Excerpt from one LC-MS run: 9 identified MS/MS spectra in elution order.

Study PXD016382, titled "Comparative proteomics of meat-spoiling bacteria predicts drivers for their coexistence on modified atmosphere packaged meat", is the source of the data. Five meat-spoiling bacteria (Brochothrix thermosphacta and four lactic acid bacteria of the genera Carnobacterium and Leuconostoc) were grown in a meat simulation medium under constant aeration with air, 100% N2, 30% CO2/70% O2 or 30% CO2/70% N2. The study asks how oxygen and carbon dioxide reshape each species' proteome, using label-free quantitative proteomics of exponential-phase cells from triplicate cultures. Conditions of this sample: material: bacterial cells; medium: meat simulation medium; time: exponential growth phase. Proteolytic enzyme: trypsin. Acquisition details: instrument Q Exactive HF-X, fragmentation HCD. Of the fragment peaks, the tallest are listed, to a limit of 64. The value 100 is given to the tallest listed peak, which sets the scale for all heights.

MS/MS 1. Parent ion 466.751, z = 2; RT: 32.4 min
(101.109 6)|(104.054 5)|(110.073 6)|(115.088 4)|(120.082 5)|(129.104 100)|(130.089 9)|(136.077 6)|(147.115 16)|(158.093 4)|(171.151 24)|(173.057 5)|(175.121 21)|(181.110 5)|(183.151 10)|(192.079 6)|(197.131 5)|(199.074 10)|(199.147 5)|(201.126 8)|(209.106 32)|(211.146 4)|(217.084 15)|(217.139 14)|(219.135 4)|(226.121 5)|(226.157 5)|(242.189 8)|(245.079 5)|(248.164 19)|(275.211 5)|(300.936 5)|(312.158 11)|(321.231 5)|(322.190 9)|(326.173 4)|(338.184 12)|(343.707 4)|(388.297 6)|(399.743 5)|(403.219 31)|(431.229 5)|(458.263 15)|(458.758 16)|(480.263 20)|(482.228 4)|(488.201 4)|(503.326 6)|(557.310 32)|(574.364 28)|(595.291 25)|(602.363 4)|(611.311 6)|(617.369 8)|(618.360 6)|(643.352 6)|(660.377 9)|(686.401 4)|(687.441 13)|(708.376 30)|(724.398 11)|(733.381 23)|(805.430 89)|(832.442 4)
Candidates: {"AHITFDTK": 0.90}
Intensity explained: 27%; Neutral mass: 931.487 Da
Identified fragments: 129.104: y1-H2O, 209.106: b2, 248.164: y2, 147.115: y1, 724.398: y6, 130.089: y1-NH3, 322.190: b3, 110.073: immonium H, 611.311: y5, 101.109: immonium K, 431.229: y7++, 120.082: immonium F, 181.110: a2

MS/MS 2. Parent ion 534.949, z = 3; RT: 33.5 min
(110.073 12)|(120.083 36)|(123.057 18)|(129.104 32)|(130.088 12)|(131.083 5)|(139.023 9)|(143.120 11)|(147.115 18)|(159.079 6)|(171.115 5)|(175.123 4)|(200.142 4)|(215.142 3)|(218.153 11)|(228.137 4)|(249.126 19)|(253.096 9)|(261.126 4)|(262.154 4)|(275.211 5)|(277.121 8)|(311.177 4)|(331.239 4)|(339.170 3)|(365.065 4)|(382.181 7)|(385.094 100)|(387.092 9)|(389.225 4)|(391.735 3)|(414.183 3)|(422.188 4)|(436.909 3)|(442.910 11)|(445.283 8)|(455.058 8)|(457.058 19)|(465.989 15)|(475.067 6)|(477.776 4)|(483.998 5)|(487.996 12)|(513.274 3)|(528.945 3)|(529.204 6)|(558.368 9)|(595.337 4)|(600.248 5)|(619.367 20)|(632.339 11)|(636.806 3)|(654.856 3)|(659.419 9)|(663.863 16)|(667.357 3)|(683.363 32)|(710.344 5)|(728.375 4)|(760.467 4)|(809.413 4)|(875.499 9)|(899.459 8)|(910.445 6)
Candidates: {"FEHDAKDTTINLAK": 0.99}
Intensity explained: 38%; Neutral mass: 1601.825 Da
Identified fragments: 120.083: immonium F, 129.104: y1-H2O, 249.126: a2, 147.115: y1, 663.863: y12++, 110.073: immonium H, 130.088: y1-NH3, 442.910: y12+++, 218.153: y2, 659.419: y6, 558.368: y5, 875.499: y8, 277.121: b2, 445.283: y4, 600.248: b5, 200.142: y2-H2O, 760.467: y7, 422.188: b7++, 331.239: y3, 595.337: y11++, 414.183: b3, 654.856: y12-H2O++, 636.806: b11++, 528.945: parent-H2O+++

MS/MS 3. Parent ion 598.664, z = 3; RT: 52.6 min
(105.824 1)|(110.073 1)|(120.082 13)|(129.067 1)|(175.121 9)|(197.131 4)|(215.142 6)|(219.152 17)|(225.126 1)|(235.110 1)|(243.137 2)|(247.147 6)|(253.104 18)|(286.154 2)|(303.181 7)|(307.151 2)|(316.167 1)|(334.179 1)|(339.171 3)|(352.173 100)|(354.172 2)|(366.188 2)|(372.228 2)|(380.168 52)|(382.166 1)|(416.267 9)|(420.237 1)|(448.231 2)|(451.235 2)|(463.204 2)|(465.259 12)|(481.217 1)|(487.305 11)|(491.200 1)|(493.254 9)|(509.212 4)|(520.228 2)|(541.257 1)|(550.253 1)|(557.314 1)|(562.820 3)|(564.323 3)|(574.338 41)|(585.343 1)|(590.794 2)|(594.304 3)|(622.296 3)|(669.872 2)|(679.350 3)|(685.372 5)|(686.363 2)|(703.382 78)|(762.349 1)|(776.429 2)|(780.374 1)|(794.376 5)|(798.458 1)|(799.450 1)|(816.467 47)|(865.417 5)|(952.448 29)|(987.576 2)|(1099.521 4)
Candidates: {"EINVDVHGFVVNVGPAK": 0.90}
Intensity explained: 7%; Neutral mass: 1792.970 Da
Identified fragments: 120.082: immonium F, 215.142: a2, 562.820: y11++, 339.171: b3-H2O, 243.137: b2, 987.576: y10, 669.872: y13++, 372.228: y4, 776.429: y15++, 110.073: immonium H, 225.126: b2-H2O, 585.343: y6

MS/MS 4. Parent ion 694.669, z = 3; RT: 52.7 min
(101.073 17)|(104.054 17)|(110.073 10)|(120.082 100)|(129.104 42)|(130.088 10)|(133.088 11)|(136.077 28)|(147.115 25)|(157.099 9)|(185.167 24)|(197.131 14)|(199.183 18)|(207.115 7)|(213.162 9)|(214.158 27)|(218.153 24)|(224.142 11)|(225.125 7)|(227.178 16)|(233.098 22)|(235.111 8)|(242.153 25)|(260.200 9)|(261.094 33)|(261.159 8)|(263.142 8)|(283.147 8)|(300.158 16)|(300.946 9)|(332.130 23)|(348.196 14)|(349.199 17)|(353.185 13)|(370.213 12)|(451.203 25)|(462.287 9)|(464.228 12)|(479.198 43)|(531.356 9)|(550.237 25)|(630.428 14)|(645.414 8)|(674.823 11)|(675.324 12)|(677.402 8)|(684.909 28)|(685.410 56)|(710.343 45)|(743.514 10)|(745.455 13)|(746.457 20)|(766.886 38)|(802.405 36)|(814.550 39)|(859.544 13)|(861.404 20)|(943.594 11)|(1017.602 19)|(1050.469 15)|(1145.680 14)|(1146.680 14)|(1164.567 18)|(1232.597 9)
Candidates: {"(pyro)-QGYFALANAIHQAHEDDAK": 0.90}
Intensity explained: 44%; Neutral mass: 2080.985 Da
Identified fragments: 120.082: immonium F, 710.343: y13++, 479.198: b4, 129.104: y1-H2O, 766.886: y14++, 802.405: y15++, 136.077: immonium Y, 451.203: a4, 550.237: b5, 147.115: y1, 218.153: y2, 332.130: b3, 101.073: immonium Q, 1050.469: y9, 370.213: int ALAN, 675.324: y12++ isotope, 674.823: y12++, 130.088: y1-NH3, 110.073: immonium H

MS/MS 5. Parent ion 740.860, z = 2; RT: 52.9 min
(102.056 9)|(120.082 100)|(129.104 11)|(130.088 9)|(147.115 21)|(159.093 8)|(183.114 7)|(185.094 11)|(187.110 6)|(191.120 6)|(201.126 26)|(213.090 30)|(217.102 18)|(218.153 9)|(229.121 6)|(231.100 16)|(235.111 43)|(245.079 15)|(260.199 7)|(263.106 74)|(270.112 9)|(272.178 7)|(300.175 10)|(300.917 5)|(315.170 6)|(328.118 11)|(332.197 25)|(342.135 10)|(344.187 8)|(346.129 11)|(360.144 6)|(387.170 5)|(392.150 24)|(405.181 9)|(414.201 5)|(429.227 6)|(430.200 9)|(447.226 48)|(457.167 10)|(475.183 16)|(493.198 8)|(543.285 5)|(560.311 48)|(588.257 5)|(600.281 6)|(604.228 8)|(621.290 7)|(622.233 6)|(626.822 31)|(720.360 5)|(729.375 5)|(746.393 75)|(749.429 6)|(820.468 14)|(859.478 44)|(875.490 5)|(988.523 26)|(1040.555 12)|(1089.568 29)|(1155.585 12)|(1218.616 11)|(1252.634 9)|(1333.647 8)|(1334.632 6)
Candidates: {"FDETELWIDNAK": 0.99}
Intensity explained: 77%; Neutral mass: 1479.705 Da
Identified fragments: 120.082: immonium F, 746.393: y6, 263.106: b2, 447.226: y4, 560.311: y5, 859.478: y7, 235.111: a2, 213.090: int ET-H2O, 1089.568: y9, 201.126: y2-NH3, 988.523: y8, 332.197: y3, 392.150: b3, 147.115: y1, 231.100: int ET, 245.079: int DE, 129.104: y1-H2O, 1218.616: y10, 328.118: int DET-H2O, 346.129: int DET, 342.135: int ETE-H2O, 300.175: int LW, 218.153: y2, 102.056: immonium E, 430.200: y4-NH3, 130.088: y1-NH3, 493.198: b4, 159.093: immonium W, 604.228: b5-H2O, 1333.647: y11, 344.187: int TEL, 272.178: int LW-CO, 229.121: int ID, 315.170: y3-NH3, 360.144: int ETE, 414.201: int IDNA, 543.285: y5-NH3

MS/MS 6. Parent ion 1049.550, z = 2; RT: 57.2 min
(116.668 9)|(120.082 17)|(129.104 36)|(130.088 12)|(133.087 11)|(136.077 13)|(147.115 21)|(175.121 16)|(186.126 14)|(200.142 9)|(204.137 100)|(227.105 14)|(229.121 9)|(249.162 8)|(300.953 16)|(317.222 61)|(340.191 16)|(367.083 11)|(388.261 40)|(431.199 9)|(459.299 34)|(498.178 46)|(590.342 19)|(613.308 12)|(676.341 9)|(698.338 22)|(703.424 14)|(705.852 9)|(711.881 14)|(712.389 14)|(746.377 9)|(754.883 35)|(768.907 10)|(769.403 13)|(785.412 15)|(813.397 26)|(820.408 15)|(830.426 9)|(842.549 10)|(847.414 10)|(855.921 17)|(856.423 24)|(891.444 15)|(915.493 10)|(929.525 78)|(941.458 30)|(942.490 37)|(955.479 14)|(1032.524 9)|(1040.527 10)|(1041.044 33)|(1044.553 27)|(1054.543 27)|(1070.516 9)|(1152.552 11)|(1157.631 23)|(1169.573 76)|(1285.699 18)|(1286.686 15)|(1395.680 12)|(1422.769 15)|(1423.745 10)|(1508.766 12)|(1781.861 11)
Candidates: {"VDSFLNHQIDPELMAAIGK": 0.99}
Intensity explained: 80%; Neutral mass: 2097.085 Da
Identified fragments: 204.137: y2, 929.525: y9, 1169.573: b10, 317.222: y3, 388.261: y4, 942.490: y17++, 129.104: y1-H2O, 754.883: b13++, 459.299: y5, 1041.044: parent-NH3++, 941.458: b8, 1054.543: b9, 1044.553: y10, 813.397: b7, 856.423: b15++ isotope, 1157.631: y11, 698.338: b12++, 147.115: y1, 590.342: y6, 1285.699: y12, 120.082: immonium F, 855.921: b15++, 340.191: int PEL, 820.408: b14++, 1422.769: y13, 891.444: b16++, 186.126: y2-H2O, 712.389: y13++ isotope, 711.881: y13++, 703.424: y7, 227.105: int PE, 769.403: y14++ isotope, 1395.680: b12, 130.088: y1-NH3, 1508.766: b13, 613.308: int PELMAA, 1781.861: b16, 1152.552: b10-NH3, 768.907: y14++, 847.414: b15-NH3++, 229.121: int ID, 746.377: b13-NH3++, 431.199: b4-H2O, 676.341: b6

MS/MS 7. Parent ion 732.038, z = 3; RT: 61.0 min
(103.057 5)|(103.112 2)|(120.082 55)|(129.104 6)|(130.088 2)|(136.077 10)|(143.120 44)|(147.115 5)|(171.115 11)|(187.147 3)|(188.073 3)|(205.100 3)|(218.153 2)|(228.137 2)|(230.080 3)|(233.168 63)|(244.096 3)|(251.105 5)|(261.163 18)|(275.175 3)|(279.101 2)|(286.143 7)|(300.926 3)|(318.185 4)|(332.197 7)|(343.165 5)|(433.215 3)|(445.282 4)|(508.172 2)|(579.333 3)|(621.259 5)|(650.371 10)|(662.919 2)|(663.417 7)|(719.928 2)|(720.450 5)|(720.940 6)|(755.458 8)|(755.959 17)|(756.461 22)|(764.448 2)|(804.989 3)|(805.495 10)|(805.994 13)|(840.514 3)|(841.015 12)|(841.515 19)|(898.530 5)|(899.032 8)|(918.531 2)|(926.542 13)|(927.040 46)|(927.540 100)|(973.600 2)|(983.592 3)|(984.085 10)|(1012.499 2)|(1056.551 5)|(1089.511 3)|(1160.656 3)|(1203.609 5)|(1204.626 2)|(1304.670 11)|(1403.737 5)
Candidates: {"GIDYDNLVTFYENLDFKK": 0.90}
Intensity explained: 26%; Neutral mass: 2193.092 Da
Identified fragments: 120.082: immonium F, 143.120: a2, 171.115: b2, 1304.670: y10, 136.077: immonium Y, 286.143: b3, 129.104: y1-H2O, 343.165: int DNL, 1056.551: y8, 1403.737: y11, 147.115: y1, 130.088: y1-NH3, 1012.499: y16++, 508.172: int DYDN

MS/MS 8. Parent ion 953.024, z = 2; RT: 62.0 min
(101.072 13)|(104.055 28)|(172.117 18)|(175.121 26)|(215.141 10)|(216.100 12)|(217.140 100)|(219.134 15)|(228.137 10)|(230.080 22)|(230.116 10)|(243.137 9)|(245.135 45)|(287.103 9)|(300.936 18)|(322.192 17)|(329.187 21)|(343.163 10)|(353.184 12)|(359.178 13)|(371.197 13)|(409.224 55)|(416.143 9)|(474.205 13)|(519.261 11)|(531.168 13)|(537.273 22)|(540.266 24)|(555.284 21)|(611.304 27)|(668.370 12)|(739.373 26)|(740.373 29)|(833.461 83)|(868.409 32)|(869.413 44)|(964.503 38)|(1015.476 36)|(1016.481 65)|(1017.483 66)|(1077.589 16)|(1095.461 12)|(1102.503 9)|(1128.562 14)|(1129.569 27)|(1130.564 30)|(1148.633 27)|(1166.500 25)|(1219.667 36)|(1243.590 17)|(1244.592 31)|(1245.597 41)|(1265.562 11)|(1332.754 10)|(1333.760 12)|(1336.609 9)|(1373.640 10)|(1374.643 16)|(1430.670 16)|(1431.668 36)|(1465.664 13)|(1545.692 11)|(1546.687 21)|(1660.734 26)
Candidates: {"EIQTTIAALMPGSFNALK": 0.90}
Intensity explained: 22%; Neutral mass: 1904.033 Da
Identified fragments: 833.461: y8, 964.503: y9, 1219.667: y12, 104.055: immonium M, 1148.633: y11, 555.284: b5-H2O, 1077.589: y10, 371.197: b3, 101.072: immonium Q, 1333.760: y13 isotope, 353.184: b3-H2O, 668.370: b6-H2O, 1332.754: y13, 215.141: a2, 243.137: b2
Likely also present: MLNDGEDLFEQAMSFR [z=2] - 175.121: y1, 245.135: b2, 322.192: y2, 359.178: b3, 409.224: y3, 474.205: b4, 540.266: y4, 611.304: y5, 868.409: y7, 1015.476: y8, 1128.562: y9, 1243.590: y10

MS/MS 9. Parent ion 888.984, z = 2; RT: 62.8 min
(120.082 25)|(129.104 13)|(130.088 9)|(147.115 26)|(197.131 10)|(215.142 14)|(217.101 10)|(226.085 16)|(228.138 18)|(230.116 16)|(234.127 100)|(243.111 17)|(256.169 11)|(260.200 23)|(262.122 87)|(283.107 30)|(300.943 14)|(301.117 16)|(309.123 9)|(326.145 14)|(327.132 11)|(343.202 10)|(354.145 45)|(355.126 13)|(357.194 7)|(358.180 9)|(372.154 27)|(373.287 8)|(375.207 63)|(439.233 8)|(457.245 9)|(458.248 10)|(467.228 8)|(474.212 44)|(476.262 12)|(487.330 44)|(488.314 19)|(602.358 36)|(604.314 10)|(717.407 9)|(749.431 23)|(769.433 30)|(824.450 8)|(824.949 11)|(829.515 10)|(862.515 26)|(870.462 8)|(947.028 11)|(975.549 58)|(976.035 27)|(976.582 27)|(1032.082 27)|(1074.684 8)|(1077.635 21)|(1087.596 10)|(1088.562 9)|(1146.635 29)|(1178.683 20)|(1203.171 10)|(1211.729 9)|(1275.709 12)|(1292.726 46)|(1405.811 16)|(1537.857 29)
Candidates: {"ENGAINTTFELVDIIK": 0.99}
Intensity explained: 33%; Neutral mass: 1775.953 Da
Identified fragments: 1292.726: y11, 354.145: b4-H2O, 283.107: b3-H2O, 976.582: y8, 372.154: b4, 147.115: y1, 120.082: immonium F, 260.200: y2, 1077.635: y9, 1178.683: y10, 488.314: y4, 243.111: int NGA, 301.117: b3, 1405.811: y12, 226.085: b2-H2O, 129.104: y1-H2O, 355.126: b4-NH3, 1275.709: y11-NH3, 829.515: y7, 130.088: y1-NH3, 373.287: y3, 467.228: b5-H2O